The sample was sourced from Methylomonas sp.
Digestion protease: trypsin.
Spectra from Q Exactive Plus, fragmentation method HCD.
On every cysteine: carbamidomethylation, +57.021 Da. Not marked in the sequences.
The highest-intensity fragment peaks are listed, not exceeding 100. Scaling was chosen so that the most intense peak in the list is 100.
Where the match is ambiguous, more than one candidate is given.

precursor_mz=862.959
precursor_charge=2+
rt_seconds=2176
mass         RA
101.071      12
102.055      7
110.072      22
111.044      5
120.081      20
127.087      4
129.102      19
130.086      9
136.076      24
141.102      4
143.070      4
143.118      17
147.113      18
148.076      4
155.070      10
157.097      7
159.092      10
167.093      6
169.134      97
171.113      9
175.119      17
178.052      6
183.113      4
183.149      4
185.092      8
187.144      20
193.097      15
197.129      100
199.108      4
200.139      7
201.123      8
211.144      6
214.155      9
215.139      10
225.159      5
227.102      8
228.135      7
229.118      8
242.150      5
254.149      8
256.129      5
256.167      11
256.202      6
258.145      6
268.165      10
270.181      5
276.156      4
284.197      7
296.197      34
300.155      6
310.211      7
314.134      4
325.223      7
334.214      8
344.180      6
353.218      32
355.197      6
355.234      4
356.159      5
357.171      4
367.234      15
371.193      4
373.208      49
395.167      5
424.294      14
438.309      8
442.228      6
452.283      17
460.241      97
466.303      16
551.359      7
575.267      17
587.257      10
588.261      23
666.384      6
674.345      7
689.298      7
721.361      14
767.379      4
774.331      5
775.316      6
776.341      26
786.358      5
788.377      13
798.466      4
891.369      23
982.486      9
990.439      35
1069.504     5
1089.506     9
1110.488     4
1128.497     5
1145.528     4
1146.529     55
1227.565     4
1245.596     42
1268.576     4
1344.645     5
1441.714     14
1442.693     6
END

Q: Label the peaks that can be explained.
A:
y4+	460.241
y11+	1146.529
y3+	373.208
y12+	1245.596
y9+	990.439
int PVV	296.197
int PVVG	353.218
y7+	776.341
y8+	891.369
y1-H2O+	129.102
y1+	147.113
a2+	143.118
y5+	575.267
int GIPV	367.234
y14+	1441.714
y14++	721.361
int VVG	256.167
int GIP	268.165
y1-NH3+	130.086
y10+	1089.506
b2+	171.113
int IPV	310.211
b3+	284.197
immonium E	102.055
int PVVGVV	551.359
y3-H2O+	355.197
a3+	256.202
y4-H2O+	442.228
y2-H2O+	258.145
y2+	276.156
int GVVD	371.193
int VVGV	355.234
int SPE	314.134

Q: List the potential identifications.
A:
  LGIPVVGVVDSNN(deam)SPEK, 98%

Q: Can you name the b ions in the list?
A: b2 and b3.